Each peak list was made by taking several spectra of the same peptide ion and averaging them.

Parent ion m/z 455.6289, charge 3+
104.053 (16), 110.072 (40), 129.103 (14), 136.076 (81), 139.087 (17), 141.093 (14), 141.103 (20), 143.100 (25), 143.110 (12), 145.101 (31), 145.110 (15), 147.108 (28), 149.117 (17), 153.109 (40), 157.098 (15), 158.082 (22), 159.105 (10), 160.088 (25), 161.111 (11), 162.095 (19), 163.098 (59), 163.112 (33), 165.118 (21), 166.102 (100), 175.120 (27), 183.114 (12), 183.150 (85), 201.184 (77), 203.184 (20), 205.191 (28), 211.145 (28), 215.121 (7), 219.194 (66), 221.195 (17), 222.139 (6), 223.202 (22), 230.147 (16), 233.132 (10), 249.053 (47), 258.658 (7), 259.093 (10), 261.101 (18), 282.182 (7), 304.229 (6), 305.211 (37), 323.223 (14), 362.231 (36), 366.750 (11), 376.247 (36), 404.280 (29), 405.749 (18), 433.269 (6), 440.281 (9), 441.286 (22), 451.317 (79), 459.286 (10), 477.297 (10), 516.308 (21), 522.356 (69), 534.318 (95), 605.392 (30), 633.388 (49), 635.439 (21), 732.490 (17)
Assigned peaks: 451.317 [y1], 522.356 [y2], 635.439 [y3], 732.490 [y4], 366.750 [y4++], 376.247 [b1], 477.297 [b2], 534.318 [b3], 633.388 [b4], 459.286 [b2-H2O], 516.308 [b3-H2O], 605.392 [a4], 282.182 [internal PLA], 305.211 [cleaved tag]
Candidate peptides:
#1 [+304.2054]-ATGVPLAK[+304.2054]	confident, 99%
Modifications: an iTRAQ 8-plex tag on the N-terminus and an iTRAQ 8-plex tag on K8; Formula: C48[13C]14H109N15[15N]2O16; Monoisotopic mass: 1363.8649 Da; Matched intensity: 27%

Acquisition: Organism(s): Escherichia coli. Fragmentation method: HCD.